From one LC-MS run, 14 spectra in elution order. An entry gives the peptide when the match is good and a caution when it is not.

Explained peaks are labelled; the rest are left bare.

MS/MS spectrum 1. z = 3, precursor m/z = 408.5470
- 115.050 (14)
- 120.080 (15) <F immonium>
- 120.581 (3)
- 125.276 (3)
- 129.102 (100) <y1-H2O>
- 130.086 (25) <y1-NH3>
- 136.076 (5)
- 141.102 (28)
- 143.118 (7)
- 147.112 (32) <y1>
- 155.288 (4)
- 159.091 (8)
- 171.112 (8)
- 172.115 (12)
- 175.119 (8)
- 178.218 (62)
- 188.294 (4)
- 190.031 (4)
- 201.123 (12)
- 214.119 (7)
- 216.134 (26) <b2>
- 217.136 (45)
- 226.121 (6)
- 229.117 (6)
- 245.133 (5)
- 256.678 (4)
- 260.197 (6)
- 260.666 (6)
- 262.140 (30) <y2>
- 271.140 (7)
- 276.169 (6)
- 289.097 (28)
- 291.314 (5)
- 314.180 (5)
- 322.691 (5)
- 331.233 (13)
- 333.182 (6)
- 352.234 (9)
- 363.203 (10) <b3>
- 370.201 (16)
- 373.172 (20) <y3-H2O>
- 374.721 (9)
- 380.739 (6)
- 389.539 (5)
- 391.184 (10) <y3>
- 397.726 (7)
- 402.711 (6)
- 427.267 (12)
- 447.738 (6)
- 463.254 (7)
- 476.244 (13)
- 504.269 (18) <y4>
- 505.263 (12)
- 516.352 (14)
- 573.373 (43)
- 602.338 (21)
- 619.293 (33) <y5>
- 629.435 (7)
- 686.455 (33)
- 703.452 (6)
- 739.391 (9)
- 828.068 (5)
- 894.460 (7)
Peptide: SKFK[GG]DLEDK
Posterior probability: 90%
Could also be: SK[GG]FKDLEDK 10%
Same sequence; the site is what is uncertain.

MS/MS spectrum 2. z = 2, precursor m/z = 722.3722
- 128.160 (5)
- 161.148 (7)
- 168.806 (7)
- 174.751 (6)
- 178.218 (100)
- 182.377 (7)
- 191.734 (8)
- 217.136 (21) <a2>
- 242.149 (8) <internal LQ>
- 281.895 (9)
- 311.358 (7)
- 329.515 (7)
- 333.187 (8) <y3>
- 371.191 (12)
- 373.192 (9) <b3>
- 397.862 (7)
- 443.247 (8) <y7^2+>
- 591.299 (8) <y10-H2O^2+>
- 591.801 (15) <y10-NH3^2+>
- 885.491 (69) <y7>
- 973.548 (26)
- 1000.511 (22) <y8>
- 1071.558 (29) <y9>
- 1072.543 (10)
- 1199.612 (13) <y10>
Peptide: MLQADPNK[GG]VSAR
Posterior probability: 90%
Could also be: nothing close

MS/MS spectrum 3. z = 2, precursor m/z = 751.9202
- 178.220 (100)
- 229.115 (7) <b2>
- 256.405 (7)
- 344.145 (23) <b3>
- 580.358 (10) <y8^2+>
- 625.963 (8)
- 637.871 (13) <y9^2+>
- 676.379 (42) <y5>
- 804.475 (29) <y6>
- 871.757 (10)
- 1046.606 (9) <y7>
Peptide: DLDLK[GG]KPIYQR
Posterior probability: 98%
Could also be: nothing close

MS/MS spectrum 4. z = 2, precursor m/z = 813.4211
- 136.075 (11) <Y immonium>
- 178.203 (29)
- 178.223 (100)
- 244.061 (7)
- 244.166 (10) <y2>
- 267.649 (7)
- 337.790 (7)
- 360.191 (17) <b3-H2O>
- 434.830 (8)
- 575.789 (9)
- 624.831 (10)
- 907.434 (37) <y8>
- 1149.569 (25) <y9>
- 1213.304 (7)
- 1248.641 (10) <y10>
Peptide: ITYVK[GG]GDLFAC[Carbamidomethyl]PK
Posterior probability: 90%
Could also be: nothing close

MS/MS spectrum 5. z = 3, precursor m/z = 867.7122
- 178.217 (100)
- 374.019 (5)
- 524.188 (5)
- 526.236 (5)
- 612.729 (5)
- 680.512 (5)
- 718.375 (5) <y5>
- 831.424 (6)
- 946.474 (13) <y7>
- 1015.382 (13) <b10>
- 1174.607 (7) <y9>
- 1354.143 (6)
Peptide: DGSGDSHPDFPEDADIDLK[GG]DVDK
Posterior probability: 55%
Could also be: nothing close

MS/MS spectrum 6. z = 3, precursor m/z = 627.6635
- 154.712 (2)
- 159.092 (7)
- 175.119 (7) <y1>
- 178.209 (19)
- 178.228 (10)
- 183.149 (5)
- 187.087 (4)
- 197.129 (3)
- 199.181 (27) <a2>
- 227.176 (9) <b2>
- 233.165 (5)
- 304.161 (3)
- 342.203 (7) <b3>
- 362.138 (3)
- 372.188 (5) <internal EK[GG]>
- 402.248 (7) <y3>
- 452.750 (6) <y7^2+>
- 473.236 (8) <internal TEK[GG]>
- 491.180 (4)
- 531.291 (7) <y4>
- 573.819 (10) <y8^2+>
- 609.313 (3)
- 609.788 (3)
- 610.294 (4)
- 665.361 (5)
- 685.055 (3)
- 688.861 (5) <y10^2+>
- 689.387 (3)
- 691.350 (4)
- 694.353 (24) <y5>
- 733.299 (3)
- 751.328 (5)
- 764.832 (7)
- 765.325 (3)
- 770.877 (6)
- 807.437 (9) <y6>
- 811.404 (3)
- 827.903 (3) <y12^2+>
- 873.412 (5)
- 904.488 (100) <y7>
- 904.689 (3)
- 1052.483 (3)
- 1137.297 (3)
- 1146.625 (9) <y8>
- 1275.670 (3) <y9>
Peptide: LLDYTEK[GG]PLYENLR
Posterior probability: 99%
Could also be: nothing close

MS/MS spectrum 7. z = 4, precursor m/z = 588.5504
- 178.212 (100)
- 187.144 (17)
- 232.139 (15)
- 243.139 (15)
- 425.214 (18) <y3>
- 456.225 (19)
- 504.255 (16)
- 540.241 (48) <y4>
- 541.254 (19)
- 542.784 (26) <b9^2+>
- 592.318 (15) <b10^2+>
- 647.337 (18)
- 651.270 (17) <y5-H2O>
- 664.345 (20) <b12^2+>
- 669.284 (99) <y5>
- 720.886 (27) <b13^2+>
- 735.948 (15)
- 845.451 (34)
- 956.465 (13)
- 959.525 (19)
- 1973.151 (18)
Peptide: KVWAEAVHYVSGLK[GG]EDYSR
Posterior probability: 90%
Could also be: nothing close

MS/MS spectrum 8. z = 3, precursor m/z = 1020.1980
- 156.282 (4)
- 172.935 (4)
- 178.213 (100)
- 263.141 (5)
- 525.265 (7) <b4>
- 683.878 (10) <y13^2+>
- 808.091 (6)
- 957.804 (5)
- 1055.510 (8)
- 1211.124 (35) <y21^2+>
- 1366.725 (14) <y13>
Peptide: FYTLIPHDFGMK[GG]KPPLLNNADSVQAK
Posterior probability: 35%
Could also be: FYTLIPHDFGMKK[GG]PPLLNNADSVQAK 25%
Same sequence; the site is what is uncertain.

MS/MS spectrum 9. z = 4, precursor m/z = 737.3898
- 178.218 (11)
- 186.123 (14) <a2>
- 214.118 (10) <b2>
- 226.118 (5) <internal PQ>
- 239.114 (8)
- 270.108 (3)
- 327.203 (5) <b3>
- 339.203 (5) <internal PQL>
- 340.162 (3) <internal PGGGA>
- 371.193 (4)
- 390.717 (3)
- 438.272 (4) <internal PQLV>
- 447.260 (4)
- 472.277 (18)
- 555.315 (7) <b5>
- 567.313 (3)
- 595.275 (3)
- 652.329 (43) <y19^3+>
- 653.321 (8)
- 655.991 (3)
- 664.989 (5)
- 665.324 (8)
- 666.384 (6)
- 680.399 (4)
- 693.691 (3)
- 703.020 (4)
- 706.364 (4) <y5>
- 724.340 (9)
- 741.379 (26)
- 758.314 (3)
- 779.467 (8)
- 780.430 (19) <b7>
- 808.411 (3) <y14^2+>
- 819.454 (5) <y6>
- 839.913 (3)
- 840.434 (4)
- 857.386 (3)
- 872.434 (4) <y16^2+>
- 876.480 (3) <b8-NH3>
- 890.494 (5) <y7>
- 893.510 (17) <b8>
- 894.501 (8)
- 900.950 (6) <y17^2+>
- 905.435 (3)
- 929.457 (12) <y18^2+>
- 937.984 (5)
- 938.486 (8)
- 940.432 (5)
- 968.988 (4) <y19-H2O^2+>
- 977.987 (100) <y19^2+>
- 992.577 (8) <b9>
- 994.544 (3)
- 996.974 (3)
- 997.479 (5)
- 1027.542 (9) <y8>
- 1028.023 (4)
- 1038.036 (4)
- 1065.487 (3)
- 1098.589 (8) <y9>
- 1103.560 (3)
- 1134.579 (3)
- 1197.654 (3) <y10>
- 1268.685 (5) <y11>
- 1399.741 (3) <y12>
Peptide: NVLLDPQLVPGGGASEMAVAHALTEK[GG]SK
Posterior probability: 98%
Could also be: nothing close

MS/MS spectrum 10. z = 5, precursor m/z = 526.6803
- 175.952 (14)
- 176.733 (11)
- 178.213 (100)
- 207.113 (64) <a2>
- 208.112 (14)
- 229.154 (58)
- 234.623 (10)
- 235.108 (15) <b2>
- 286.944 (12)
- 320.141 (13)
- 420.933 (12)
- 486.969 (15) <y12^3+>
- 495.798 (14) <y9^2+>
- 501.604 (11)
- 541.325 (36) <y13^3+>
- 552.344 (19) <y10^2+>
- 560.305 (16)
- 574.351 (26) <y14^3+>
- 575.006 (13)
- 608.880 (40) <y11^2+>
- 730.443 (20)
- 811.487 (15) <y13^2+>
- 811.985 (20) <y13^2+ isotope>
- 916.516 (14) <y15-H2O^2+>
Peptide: SFMNNWEVYK[GG]LLAHVRPPVSK
Posterior probability: 90%
Could also be: nothing close

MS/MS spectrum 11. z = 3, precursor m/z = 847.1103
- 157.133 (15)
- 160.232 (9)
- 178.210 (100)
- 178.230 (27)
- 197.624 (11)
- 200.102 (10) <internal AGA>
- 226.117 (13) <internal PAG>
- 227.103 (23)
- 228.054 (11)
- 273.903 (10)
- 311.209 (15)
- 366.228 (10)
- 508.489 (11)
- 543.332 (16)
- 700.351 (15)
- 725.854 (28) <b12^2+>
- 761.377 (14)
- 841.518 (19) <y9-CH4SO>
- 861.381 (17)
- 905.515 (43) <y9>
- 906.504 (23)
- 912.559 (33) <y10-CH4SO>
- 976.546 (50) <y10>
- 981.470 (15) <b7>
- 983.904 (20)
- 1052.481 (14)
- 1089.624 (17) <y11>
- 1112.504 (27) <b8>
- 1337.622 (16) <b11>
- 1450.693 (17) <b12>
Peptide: FYHSGK[GG]FMPAGLIAGASLLM[Oxidation]VAK
Posterior probability: 90%
Could also be: nothing close

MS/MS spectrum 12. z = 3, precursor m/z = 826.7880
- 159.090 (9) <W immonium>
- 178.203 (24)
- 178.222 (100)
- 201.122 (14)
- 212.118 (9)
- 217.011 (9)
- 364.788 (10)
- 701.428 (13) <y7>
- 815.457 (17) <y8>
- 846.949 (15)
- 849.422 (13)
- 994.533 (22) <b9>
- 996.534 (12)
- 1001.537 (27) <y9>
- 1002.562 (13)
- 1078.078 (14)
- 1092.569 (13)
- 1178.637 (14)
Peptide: FPLSHLDALK[GG]QIWNSPAISVK
Posterior probability: 60%
Could also be: nothing close

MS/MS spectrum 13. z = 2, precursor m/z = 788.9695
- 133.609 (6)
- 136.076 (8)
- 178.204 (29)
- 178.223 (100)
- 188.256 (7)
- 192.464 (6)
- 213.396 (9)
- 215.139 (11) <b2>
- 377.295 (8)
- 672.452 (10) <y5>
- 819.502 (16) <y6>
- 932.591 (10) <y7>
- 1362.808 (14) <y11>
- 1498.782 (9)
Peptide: TLTTDILFGLLK[GG]K
Posterior probability: 85%
Could also be: TLTTDILFGLLKK[GG] 5%
Same sequence; the site is what is uncertain.

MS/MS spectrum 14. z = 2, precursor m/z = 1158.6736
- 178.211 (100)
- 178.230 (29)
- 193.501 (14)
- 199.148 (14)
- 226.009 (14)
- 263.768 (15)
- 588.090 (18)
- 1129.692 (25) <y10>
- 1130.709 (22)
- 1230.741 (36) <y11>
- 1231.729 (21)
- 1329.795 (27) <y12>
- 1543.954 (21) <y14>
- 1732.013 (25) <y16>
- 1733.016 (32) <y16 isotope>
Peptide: AISAK[GG]GMTLVTPLQLLLFASK
Posterior probability: 90%
Could also be: nothing close

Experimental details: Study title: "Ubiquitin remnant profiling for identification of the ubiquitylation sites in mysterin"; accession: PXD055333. Derived from Homo sapiens. Proteins were proteolysed with trypsin. Tandem mass spectra were obtained on Orbitrap Fusion Lumos by means of HCD fragmentation.